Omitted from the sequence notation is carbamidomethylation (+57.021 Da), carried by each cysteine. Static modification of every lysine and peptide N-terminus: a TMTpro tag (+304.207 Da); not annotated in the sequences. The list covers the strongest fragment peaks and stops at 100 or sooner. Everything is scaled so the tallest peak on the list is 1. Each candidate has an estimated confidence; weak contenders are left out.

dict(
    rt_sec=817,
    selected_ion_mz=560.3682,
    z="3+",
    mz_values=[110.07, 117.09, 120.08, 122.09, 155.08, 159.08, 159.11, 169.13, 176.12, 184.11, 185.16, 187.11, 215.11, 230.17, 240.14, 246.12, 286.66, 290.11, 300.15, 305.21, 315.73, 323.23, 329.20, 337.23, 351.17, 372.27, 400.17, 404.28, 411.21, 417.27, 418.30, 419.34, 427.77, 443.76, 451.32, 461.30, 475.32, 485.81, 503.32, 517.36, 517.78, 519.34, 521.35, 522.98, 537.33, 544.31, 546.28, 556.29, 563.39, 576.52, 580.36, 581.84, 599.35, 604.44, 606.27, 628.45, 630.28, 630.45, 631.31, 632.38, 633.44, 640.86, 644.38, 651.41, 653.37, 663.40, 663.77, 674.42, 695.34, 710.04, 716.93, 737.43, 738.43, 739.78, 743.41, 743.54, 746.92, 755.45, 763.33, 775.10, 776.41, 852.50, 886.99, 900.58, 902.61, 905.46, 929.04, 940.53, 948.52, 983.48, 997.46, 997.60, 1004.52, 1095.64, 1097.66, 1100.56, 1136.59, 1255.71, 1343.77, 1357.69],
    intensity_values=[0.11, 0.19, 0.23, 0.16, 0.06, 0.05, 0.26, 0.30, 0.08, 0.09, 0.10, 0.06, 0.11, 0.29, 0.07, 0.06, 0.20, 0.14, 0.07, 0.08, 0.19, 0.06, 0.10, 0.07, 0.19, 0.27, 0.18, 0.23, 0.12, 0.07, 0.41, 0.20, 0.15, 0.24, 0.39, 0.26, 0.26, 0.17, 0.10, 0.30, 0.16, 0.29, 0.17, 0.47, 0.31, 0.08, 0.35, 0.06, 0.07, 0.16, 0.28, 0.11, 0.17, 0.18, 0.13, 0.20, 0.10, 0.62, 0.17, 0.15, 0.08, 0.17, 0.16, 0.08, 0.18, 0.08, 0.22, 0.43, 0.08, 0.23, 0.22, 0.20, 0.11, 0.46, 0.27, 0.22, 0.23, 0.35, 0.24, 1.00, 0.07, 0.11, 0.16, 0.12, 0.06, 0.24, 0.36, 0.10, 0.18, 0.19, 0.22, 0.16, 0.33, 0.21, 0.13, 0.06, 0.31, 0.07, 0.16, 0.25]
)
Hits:
1. VLILVVSAEK 0.90
Mass error: -3.7 ppm
Explained intensity: 12%
Cleavages seen: 8 of 9
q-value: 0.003
Species: Homo sapiens
Measured neutral mass: 1678.083 Da
Matched peaks: 305.21 -> intact tag | 404.28 -> b1 | 451.32 -> y1 | 517.36 -> b2 | 580.36 -> y2 | 630.45 -> b3 | 651.41 -> y3 | 738.43 -> y4 | 743.54 -> b4

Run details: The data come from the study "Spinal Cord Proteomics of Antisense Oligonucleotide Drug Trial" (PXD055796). Biological source: Homo sapiens. Conditions of this sample: run type: fraction series; material: spinal cord tissue; extract: high-pH reversed-phase peptide fraction; fraction: 49. The digestion used trypsin. Instrument: Orbitrap Astral, HCD.